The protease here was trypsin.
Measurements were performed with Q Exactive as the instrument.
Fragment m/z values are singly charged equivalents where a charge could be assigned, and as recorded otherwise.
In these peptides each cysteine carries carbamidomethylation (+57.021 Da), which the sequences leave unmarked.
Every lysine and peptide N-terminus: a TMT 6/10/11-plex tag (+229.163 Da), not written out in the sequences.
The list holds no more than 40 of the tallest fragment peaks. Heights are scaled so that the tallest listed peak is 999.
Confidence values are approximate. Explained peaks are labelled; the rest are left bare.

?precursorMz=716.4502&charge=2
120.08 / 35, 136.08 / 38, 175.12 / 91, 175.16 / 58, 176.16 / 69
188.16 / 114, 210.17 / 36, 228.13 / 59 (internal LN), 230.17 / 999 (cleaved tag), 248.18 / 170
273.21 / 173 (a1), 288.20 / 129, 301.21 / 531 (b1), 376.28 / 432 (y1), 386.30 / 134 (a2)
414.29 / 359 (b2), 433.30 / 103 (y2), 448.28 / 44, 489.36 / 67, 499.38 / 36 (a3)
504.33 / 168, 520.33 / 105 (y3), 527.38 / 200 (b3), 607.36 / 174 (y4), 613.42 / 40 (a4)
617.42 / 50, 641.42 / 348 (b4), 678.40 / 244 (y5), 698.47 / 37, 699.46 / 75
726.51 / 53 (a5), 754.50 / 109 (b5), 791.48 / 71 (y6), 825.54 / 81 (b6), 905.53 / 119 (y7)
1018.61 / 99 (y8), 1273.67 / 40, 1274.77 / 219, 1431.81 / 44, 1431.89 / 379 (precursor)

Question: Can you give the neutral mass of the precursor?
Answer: 1430.886 Da, found by subtracting 1.00728 from the m/z and multiplying the difference by 2.

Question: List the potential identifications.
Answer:
1) ALLNIASSGK - 0.99